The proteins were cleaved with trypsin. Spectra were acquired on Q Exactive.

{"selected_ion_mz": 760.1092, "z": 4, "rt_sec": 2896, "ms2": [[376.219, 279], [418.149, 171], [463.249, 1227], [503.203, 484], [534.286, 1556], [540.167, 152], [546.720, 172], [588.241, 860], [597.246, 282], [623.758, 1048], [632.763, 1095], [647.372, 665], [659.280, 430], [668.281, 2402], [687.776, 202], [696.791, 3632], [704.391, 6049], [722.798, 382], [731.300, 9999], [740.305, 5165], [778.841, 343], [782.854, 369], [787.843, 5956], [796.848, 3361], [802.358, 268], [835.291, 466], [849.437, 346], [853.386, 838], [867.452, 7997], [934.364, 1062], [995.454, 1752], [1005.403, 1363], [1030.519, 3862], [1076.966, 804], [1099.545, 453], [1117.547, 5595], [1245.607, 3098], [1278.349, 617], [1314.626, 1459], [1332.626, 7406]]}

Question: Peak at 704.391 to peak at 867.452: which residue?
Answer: The separation is 163.061, consistent with tyrosine (Y) at residue mass 163.063.

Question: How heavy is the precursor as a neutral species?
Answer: 3036.408 Da, which is the difference m/z − 1.00728 multiplied by 4.

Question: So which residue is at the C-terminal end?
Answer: Lysine [K].

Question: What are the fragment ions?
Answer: 376.22 (y4), 463.25 (y5 +S), 534.29 (y6 +A), 647.37 (y7 +L), 704.39 (y8 +G), 867.45 (y9 +Y), 1030.52 (y10 +Y), 1117.55 (y11 +S), 1245.61 (y13 +GA), 1332.63 (y14 +S), 540.17 (b5), 835.29 (b8 +GTH), 418.15 (b8²⁺), 934.36 (b9 +V), 1005.40 (b10 +A), 503.20 (b10²⁺), 546.72 (b11²⁺ +S), 597.25 (b12²⁺ +T), 632.76 (b13²⁺ +A), 668.28 (b14²⁺ +A), 696.79 (b15²⁺ +G), 740.31 (b16²⁺ +S), 796.85 (b17²⁺ +L), 853.39 (b18²⁺ +I), 849.44 (y9-H2O), 1099.55 (y11-H2O), 1314.63 (y14-H2O), 588.24 (b12-H2O²⁺), 623.76 (b13-H2O²⁺), 659.28 (b14-H2O²⁺), 687.78 (b15-H2O²⁺), 731.30 (b16-H2O²⁺), 787.84 (b17-H2O²⁺), 995.45 (b22-H2O²⁺), 1076.97 (b23-H2O²⁺)

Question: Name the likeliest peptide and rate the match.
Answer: {"DDN(deam)GHGTHVASTAAGSLISGASYYGLASGTAK": "good"}

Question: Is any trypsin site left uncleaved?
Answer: There are none.

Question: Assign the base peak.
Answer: Peak m/z 731.300 -> b16-H2O²⁺: the first 16 residues (DDNGHGTHVASTAAGS), charge 2+ after loss of water.